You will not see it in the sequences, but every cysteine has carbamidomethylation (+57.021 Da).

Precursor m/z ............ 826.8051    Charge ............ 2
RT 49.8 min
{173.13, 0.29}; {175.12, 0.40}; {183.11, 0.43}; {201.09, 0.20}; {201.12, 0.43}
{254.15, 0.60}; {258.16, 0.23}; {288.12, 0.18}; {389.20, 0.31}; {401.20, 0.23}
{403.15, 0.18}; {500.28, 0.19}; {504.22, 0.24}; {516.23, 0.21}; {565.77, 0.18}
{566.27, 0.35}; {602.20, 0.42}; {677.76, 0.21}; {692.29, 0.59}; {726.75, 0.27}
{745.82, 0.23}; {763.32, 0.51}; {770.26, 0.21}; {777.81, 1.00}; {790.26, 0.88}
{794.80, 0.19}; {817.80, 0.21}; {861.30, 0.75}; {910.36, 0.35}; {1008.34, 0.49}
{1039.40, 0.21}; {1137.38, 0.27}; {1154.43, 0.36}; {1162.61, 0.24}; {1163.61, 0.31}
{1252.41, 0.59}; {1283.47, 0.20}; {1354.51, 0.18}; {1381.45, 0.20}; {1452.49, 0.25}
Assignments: 175.12 [y1 +R] | 602.20 [y4 +DMT(ph)] | 790.26 [y6 +GM] | 861.30 [y7 +A] | 1008.34 [y8 +M(ox)] | 1137.38 [y9 +E] | 1252.41 [y10 +D] | 1381.45 [y11 +E] | 1452.49 [y12 +A] | 726.75 [y12++] | 770.26 [y13++ +S] | 201.12 [b2 +IS] | 401.20 [b4 +AE] | 516.23 [b5 +D] | 258.16 [y2-H3PO4] | 389.20 [y3-H3PO4] | 504.22 [y4-H3PO4] | 692.29 [y6-H3PO4] | 763.32 [y7-H3PO4] | 910.36 [y8-H3PO4] | 1039.40 [y9-H3PO4] | 1154.43 [y10-H3PO4] | 1283.47 [y11-H3PO4] | 1354.51 [y12-H3PO4] | 677.76 [y12-H3PO4++] | 183.11 [b2-H2O] | 254.15 [b3-H2O] | 173.13 [a2] | 777.81 [precursor-H3PO4++] | 794.80 [precursor-CH4SO++] | 817.80 [precursor-H2O++] | 201.09 [internal AE] | 288.12 [internal SAE] | 403.15 [internal SAED]
Top hit: ISAEDEM(ox)AGMDMT(ph)R
Reliability: almost certain, 99%
Close rivals: none
Modified residues: oxidation on M7 and phosphorylation on T13; Chemical formula: C60H102N17O29PS3; Calculated mass: 1651.5929 Da; Explained intensity: 89%; Backbone bonds with an ion: 10 of 13; Measured neutral mass: 1651.596 Da; Order not fixed by the main ion series: G9-M10, D11-T13

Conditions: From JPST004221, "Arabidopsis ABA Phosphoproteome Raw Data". The sample originates from Arabidopsis thaliana. Conditions of this sample: strain: Col-0; genotype: wild type; material: root; treatment: abscisic acid (ABA); dose: 50 µM; time: 0 min; extract: phosphopeptide enrichment (HAMMOC). The protease here was trypsin. For these measurements the instrument was Q Exactive and fragmentation was done by HCD.